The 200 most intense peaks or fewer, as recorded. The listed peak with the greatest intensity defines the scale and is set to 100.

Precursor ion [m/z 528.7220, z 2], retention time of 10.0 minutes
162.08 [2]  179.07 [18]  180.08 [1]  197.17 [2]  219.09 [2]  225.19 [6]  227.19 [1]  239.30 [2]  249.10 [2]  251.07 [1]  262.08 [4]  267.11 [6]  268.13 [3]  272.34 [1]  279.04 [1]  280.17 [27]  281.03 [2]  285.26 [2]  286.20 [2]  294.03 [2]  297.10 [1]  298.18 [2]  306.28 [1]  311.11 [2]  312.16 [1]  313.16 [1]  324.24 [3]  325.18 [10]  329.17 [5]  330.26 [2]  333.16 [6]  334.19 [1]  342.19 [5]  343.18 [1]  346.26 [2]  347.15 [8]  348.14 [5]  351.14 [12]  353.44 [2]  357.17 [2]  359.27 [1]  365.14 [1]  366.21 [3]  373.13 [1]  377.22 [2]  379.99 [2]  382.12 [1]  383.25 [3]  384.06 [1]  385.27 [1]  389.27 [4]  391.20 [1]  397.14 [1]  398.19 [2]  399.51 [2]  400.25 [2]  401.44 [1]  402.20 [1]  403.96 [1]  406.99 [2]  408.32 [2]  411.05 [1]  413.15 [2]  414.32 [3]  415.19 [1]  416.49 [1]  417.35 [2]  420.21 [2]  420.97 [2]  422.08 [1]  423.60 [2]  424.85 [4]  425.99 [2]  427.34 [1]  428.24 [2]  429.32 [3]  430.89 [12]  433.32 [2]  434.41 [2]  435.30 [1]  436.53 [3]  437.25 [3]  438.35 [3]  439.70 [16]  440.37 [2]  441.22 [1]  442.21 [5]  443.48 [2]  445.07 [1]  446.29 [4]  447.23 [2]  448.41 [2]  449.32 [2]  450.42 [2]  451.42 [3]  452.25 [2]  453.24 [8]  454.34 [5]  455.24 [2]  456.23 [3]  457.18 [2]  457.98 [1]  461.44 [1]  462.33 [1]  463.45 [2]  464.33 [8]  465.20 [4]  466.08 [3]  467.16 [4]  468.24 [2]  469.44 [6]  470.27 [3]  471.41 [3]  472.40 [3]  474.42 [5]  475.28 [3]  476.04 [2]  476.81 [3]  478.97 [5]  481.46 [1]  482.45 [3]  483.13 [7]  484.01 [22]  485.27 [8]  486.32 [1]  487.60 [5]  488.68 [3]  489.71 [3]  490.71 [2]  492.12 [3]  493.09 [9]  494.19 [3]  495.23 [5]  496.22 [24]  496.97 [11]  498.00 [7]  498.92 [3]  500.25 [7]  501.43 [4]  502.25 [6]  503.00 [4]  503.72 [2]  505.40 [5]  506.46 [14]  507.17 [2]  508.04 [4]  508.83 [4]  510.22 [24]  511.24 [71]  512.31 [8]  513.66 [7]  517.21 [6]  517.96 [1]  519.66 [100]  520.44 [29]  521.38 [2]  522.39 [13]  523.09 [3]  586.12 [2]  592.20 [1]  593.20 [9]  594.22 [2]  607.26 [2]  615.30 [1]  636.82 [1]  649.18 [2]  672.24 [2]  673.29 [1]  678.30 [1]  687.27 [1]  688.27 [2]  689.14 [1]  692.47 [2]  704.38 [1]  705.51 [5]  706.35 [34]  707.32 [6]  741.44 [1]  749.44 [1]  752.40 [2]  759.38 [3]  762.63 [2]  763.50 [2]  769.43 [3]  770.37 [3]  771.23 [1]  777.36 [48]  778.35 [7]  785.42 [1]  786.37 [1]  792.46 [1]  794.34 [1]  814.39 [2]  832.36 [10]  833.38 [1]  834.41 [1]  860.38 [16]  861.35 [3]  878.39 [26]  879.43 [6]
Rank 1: SHC(+57.02)HALATC(+57.02)
Certainty: confident, 99%
Could also be: none found
Modified residues: carbamidomethylation on C3 and carbamidomethylation on C9; Calculated monoisotopic mass: 1055.4277 Da; Error: +1.7 ppm; Taxon: Homo sapiens; Specificity: one end was not made by the enzyme
Peaks accounted for:
  179.07 y1+
  280.17 y2+
  351.14 y3+
  464.33 y4+
  832.36 y7+
  485.27 y8++
  225.19 b2+
  593.20 b5+
  706.35 b6+
  777.36 b7+
  878.39 b8+
  439.70 b8++
  333.16 y3-H2O+
  814.39 y7-H2O+
  759.38 b7-H2O+
  860.38 b8-H2O+
  519.66 parent-H2O++
  594.22 b5+ M+1
  707.32 b6+ M+1
  778.35 b7+ M+1
  833.38 y7+ M+1
  861.35 b8-H2O+ M+1
  879.43 b8+ M+1

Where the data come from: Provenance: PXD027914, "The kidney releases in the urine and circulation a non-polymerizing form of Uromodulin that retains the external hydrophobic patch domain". Taxon: Homo sapiens. Conditions of this sample: method: Orbitrap Fusion Lumos, chymotrypsin digest, CID. Digestion enzyme: chymotrypsin. Spectra were acquired by CID fragmentation. Low-resolution MS/MS; allow 0.5 m/z on fragment masses.